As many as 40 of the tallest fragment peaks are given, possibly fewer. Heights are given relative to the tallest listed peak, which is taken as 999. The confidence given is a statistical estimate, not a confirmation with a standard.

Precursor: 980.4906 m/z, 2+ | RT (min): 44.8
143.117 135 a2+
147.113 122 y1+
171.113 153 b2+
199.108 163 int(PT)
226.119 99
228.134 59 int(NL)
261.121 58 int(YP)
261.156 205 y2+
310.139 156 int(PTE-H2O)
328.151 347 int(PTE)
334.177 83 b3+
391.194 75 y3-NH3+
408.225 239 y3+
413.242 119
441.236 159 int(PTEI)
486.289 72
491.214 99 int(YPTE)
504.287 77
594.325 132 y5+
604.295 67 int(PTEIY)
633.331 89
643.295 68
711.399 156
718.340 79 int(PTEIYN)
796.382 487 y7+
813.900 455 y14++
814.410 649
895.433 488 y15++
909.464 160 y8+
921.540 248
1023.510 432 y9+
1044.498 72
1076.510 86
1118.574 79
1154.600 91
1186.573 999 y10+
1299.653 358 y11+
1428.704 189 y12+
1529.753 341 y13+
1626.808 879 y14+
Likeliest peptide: GIYPTEIYNLSDSVFNK
Certainty: almost certain, 99%
PTMs: none | Precursor mass error: +2.1 ppm | Bonds covered: 13 of 16 | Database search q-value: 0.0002 | Observed mass: 1958.967 Da | Stretches of unproven order: G1-I2, S11-D12, S13-V14

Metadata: Sample source (organism): Arabidopsis thaliana. Enzymatic digestion was performed using trypsin.